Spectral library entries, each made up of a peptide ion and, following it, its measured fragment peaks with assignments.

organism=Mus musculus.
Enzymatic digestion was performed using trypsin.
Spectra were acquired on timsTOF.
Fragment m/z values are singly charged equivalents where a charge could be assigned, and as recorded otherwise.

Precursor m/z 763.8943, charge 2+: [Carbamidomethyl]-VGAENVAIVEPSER
110.072 ... 19
112.051 ... 17
120.081 ... 15
129.102 ... 83 [a1]
136.062 ... 13
136.076 ... 31
147.113 ... 15
152.057 ... 25
175.119 ... 19 [y1]
186.124 ... 13 [a2]
214.119 ... 49 [b2]
215.139 ... 17
226.119 ... 11
244.093 ... 10 [EN internal]
276.064 ... 12
279.134 ... 37
285.156 ... 21 [b3]
286.176 ... 14
354.177 ... 22
357.217 ... 11
372.189 ... 17
405.109 ... 11
414.196 ... 25 [b4]
467.259 ... 15
471.220 ... 11 [y4-NH3]
485.273 ... 13
488.245 ... 45 [y4]
519.148 ... 27
528.241 ... 36 [b5]
617.291 ... 20 [y5]
627.310 ... 39 [b6]
632.231 ... 13
698.346 ... 19 [b7]
716.357 ... 37 [y6]
829.439 ... 32 [y7]
900.479 ... 100 [y8]
999.546 ... 18 [y9]
1113.589 ... 19 [y10]
1242.634 ... 11 [y11]
1370.678 ... 13 [y13]
Certainty: 90%